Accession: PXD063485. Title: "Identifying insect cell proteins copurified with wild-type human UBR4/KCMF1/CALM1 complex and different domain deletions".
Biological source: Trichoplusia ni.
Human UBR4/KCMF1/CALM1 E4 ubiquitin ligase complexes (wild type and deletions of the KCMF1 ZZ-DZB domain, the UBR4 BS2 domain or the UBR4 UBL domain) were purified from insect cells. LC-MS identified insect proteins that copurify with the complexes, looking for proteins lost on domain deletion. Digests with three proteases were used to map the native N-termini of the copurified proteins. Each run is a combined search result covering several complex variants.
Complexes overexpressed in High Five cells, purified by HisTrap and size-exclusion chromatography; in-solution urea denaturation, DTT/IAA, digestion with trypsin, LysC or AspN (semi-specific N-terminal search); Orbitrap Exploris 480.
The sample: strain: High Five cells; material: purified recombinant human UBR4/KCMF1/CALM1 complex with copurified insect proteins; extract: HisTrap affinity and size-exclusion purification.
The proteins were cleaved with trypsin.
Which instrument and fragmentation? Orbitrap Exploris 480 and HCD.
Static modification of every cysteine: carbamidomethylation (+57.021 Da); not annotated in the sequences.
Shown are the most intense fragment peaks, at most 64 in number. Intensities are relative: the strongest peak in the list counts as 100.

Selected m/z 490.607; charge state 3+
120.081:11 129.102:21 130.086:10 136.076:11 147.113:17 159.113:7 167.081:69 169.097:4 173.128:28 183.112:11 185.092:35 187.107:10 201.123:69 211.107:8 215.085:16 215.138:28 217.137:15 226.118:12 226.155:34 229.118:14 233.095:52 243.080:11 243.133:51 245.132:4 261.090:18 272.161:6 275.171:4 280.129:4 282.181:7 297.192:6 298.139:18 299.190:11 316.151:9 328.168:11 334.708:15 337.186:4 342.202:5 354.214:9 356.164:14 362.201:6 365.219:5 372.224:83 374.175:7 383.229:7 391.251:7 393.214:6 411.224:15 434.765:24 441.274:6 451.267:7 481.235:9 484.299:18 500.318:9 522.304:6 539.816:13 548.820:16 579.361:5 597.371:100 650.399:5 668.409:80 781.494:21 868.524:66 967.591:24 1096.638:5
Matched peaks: y1 +K (147.113), y2 +Q (275.171), y3 +P (372.224), y4 +K (500.318), y5 +P (597.371), y5^2 (299.190), y6 +A (668.409), y6^2 (334.708), y7 +I (781.494), y7^2 (391.251), y8 +S (868.524), y8^2 (434.765), y9 +V (967.591), y9^2 (484.299), y10 +E (1096.638), y10^2 (548.820), b2 +EM (261.090), b3 +I (374.175), y1-H2O (129.102), y1-NH3 (130.086), y3-H2O (354.214), y10-H2O^2 (539.816), b2-H2O (243.080), b3-H2O (356.164), a2 (233.095), int VS-CO (159.113), int AP (169.097), int SI-CO (173.128), int SI-H2O (183.112), int VS (187.107), int SI (201.123), int EV-H2O (211.107), int IE-CO (215.138), int MI-CO (217.137), int PQ (226.118), int PK (226.155), int EV (229.118), int IE (243.133), int MI (245.132), int SIA (272.161), int IAP (282.181), int APK (297.192), int EVS-H2O (298.139), int EVS (316.151), int IEV (342.202), int PKPQ (451.267)
Suggested sequence: EMIEVSIAPKPQK (0.99)
PTMs: none
Molecular formula: C65H112N16O20S
Backbone bonds with an ion: 11 of 12
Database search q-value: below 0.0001
Taxon: Trichoplusia ni
Measured neutral mass: 1468.799 Da